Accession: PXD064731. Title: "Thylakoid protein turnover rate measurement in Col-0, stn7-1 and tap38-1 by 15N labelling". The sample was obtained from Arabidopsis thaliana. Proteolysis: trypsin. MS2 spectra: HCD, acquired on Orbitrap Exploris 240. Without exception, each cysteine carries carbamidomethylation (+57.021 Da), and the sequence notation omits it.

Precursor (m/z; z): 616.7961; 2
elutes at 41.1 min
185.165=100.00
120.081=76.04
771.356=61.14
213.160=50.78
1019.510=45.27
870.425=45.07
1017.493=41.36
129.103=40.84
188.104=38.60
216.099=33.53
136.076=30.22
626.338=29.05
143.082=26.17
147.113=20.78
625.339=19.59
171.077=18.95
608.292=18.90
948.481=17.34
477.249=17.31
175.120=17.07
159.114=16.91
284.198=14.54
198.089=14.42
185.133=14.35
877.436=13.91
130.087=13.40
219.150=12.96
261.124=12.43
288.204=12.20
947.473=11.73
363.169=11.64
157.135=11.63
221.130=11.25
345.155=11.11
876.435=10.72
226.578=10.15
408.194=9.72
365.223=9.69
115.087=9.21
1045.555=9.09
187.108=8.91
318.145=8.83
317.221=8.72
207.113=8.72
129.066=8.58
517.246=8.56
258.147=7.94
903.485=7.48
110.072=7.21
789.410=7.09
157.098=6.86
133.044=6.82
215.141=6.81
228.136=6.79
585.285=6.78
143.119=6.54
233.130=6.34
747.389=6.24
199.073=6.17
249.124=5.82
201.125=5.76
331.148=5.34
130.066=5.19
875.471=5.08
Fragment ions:
147.113	y1+ +K
317.221	y3+ +GL
477.249	y4+ +C
608.292	y5+ +M
771.356	y6+ +Y
870.425	y7+ +V
1017.493	y8+ +F
216.099	b2+ +NT
363.169	b3+ +F
129.103	y1-H2O+
130.087	y1-NH3+
198.089	b2-H2O+
199.073	b2-NH3+
345.155	b3-H2O+
188.104	a2+
120.081	immonium F
133.044	immonium C(cam)
136.076	immonium Y
Sequence: NTFVYMCGLK [high, 99%]
Modified residues: only the fixed ones
Molecular formula: C55H85N13O15S2
Share of listed intensity explained: 43%
Bonds covered: 7 of 9
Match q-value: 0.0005
Specificity: one end was not made by the enzyme
Order not fixed by the main ion series: N1-T2, G8-L9